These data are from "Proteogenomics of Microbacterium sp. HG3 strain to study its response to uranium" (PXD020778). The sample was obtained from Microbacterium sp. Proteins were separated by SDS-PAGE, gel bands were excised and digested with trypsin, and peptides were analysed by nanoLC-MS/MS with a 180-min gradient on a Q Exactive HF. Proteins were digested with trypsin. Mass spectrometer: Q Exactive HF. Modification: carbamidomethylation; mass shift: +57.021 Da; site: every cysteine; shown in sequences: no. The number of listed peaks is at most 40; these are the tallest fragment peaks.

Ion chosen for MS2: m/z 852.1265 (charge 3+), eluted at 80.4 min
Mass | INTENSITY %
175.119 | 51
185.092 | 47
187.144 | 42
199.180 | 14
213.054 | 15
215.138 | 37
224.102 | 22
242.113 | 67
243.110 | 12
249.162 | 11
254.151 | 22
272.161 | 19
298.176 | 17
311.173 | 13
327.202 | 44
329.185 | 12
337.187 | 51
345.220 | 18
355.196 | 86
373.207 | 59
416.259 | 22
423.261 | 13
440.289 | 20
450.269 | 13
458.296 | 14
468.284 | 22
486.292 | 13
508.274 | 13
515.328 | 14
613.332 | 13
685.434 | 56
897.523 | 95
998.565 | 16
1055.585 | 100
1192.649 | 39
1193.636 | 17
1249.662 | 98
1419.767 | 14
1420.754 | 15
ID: IGTTLYGSLGATGIGHGTPDAVVAGLR - 0.99
Modified residues: none
Share of listed intensity explained: 70%
Order not fixed by the main ion series: I1-T3, Y6-T12, G13-I14, P19-D20, A21-V22, G25-L26
Peak assignments:
175.119 → y1+
187.144 → internal-TL-CO
215.138 → internal-TL
254.151 → b3-H2O+
272.161 → b3+
327.202 → internal-VVAG
345.220 → y3+
355.196 → b4-H2O+
373.207 → b4+
416.259 → y4+
458.296 → a5+
468.284 → b5-H2O+
486.292 → b5+
515.328 → y5+
685.434 → y7+
897.523 → y9+
998.565 → y10+
1055.585 → y11+
1192.649 → y12+
1249.662 → y13+
1419.767 → y15+